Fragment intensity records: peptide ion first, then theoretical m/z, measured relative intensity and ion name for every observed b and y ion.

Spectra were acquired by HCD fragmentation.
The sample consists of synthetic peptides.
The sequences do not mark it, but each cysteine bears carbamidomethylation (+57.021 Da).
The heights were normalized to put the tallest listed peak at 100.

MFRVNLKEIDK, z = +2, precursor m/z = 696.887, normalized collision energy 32
• 262.1397 — 100 [y2]
• 1018.5502 — 79 [b8]
• 147.1128 — 64 [y1]
• 889.5076 — 50 [b7]
• 509.7787 — 37 [b8(2+)]
• 1246.6613 — 36 [b10]
• 623.8343 — 34 [b10(2+)]
• 566.3208 — 33 [b9(2+)]
• 761.4127 — 33 [b6]
• 375.2238 — 32 [y3]
• 1131.6343 — 27 [b9]
• 504.2664 — 21 [y4]
• 632.3614 — 17 [y5]
• 435.2173 — 15 [b3]

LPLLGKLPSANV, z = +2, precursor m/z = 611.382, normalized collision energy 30
• 211.1441 — 100 [b2]
• 554.8398 — 91 [y11(2+)]
• 785.4516 — 69 [y8]
• 898.5356 — 66 [y9]
• 324.2282 — 65 [b3]
• 487.2511 — 54 [y5]
• 1011.6197 — 39 [y10]
• 437.3122 — 18 [b4]
• 622.4286 — 16 [b6]
• 232.1292 — 14 [y2]
• 600.3351 — 12 [y6]
• 735.5127 — 12 [b7]
• 990.6346 — 10 [b10]
• 494.3337 — 7 [b5]
• 118.0863 — 6 [y1]
• 495.8210 — 5 [b10(2+)]
• 728.4301 — 5 [y7]
• 1108.6725 — 5 [y11]
• 552.8424 — 4 [b11(2+)]
• 1104.6776 — 4 [b11]
• 303.1663 — 3 [y3]
• 390.1983 — 2 [y4]
• 919.5975 — 2 [b9]

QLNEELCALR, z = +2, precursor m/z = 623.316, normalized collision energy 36
• 1004.4830 — 100 [y8]
• 632.3549 — 67 [y5]
• 761.3975 — 57 [y6]
• 519.2708 — 56 [y4]
• 890.4400 — 38 [y7]
• 175.1190 — 31 [y1]
• 359.2401 — 24 [y3]
• 242.1499 — 12 [b2]
• 1117.5670 — 11 [y9]
• 288.2030 — 10 [y2]
• 356.1928 — 3 [b3]
• 485.2354 — 3 [b4]

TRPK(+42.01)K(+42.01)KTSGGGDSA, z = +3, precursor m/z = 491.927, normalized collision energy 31
• 649.3466 — 100 [b12(2+)]
• 177.0870 — 23 [y2]
• 258.1561 — 21 [b2]
• 591.8331 — 15 [b11(2+)]
• 692.8626 — 15 [b13(2+)]
• 525.3143 — 12 [b4]
• 695.4199 — 11 [b5]
• 563.3224 — 7 [b10(2+)]
• 462.7849 — 6 [b7(2+)]
• 823.5148 — 5 [b6]
• 412.2611 — 4 [b6(2+)]
• 506.3009 — 3 [b8(2+)]
• 534.8116 — 3 [b9(2+)]
• 924.5625 — 3 [b7]
• 1011.5945 — 1 [b8]

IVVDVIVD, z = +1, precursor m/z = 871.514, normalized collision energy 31
• 427.2551 — 100 [b4]
• 526.3235 — 55 [b5]
• 213.1598 — 41 [b2]
• 639.4076 — 13 [b6]
• 312.2282 — 10 [b3]
• 233.1132 — 4 [y2]